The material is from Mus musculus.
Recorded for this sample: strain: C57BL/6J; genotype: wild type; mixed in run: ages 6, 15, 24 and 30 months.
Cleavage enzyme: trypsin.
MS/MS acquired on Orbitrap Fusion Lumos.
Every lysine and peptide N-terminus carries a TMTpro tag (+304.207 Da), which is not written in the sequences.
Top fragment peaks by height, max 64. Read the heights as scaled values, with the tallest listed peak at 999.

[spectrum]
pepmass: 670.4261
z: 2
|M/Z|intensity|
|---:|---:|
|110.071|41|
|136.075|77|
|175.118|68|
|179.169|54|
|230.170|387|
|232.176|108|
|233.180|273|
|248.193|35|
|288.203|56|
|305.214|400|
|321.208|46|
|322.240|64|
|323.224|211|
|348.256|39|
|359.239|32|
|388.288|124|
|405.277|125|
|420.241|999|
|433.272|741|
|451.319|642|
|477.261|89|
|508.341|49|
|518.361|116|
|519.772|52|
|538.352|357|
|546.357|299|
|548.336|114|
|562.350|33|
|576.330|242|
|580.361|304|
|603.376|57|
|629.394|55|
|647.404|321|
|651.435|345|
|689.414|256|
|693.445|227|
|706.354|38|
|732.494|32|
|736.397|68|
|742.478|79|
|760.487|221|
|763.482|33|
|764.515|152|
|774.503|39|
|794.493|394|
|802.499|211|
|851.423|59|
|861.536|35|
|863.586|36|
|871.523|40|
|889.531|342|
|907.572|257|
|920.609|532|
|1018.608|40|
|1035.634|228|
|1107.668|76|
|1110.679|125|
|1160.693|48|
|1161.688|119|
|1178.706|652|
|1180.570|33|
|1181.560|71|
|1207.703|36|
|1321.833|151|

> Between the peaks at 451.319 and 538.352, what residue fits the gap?
Observed difference: 87.033. Matching residue: serine (S). Residue mass: 87.032.

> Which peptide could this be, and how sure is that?
N[+0.9840]GVILSK
Chance of being right: 99%
Alternatives: none found

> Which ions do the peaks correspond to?
305.214 tag ion, 420.241 b1, 451.319 y1, 477.261 b2, 538.352 y2, 548.336 a3, 576.330 b3, 651.435 y3, 689.414 b4, 764.515 y4, 774.503 a5, 802.499 b5, 861.536 a6, 863.586 y5, 871.523 b6-18, 889.531 b6, 920.609 y6

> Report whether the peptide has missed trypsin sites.
Count: 0.

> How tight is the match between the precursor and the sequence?
m/z calculated: 670.4257. Resulting error: +0.6 ppm.